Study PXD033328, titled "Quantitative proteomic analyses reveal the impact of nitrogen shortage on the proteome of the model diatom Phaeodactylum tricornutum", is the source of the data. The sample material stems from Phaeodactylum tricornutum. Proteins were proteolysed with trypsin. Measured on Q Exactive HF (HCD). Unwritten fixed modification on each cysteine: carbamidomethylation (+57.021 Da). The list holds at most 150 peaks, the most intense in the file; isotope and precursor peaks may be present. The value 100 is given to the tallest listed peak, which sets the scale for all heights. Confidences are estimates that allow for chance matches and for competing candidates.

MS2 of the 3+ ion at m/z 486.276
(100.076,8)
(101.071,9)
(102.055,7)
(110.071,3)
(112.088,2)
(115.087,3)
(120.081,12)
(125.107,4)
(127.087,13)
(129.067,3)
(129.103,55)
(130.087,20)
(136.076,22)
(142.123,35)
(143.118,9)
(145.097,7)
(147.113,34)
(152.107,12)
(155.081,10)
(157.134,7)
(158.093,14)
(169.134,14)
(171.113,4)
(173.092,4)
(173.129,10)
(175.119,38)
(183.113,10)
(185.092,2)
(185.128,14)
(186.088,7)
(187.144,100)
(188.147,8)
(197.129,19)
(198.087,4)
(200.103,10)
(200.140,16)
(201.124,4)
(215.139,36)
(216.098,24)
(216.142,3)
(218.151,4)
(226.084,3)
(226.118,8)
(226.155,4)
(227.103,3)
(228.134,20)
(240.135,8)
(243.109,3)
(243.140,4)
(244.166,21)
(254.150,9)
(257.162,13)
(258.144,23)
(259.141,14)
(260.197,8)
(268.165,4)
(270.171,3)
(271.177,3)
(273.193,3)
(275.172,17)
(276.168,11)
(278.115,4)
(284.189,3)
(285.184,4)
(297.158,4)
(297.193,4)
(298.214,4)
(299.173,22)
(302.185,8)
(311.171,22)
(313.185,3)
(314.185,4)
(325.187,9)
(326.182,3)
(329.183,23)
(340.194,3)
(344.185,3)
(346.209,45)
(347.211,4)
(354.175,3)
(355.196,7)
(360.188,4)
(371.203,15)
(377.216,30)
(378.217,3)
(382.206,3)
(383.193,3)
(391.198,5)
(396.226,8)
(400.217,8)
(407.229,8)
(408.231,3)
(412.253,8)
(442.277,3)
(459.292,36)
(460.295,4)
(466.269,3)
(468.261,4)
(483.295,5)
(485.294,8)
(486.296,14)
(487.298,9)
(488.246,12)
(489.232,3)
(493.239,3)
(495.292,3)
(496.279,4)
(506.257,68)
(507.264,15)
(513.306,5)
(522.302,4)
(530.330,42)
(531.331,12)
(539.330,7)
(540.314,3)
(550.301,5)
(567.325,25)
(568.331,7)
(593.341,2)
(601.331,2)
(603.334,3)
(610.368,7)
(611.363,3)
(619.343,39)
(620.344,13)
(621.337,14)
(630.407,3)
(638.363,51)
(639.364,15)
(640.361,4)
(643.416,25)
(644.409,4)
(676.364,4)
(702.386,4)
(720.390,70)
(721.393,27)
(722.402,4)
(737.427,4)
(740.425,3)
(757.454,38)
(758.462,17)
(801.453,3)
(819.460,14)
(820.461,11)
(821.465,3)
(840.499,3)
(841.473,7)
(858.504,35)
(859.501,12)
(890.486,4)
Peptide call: KNAGPVAVTIETTR, probability 0.99
PTMs: none
Calculated mass: 1455.8045 Da
Explained intensity: 35%
Cleavages seen: 11 of 13
Species: Phaeodactylum tricornutum
Stretches of unproven order: K1-A3
Assigned peaks: 102.055 Imm-E; 112.088 Imm-R-NH3; 158.093 y1-NH3; 175.119 y1; 226.118 b2-NH3; 243.109 internal NAG; 254.150 internal GPV; 259.141 y2-NH3; 268.165 internal PVA; 276.168 y2; 297.158 b3-NH3; 311.171 b7-NH3++; 314.185 b3; 325.187 internal AGPV; 344.185 internal TIE; 354.175 b4-NH3; 360.188 y3-NH3; 371.203 b4; 377.216 y3; 378.217 y3 M+1; 468.261 b5; 488.246 y4-H2O; 489.232 y4-NH3; 495.292 y9++; 506.257 y4; 507.264 y4 M+1; 539.330 a6; 550.301 b6-NH3; 567.325 b6; 568.331 b6 M+1; 601.331 y5-H2O; 610.368 a7; 619.343 y5; 620.344 y5 M+1; 621.337 b7-NH3; 638.363 b7; 639.364 b7 M+1; 702.386 y6-H2O; 720.390 y6; 721.393 y6 M+1; 722.402 y6 M+2; 737.427 b8; 801.453 y7-H2O; 819.460 y7; 820.461 y7 M+1; 821.465 y7 M+2; 890.486 y8
Probably co-isolated: ITNLALAQK (2+), giving 147.113 y1; 215.139 b2; 275.172 y2; 329.183 b3; 346.209 y3; 459.292 y4; 513.306 b5; 530.330 y5; 643.416 y6; 757.454 y7; 858.504 y8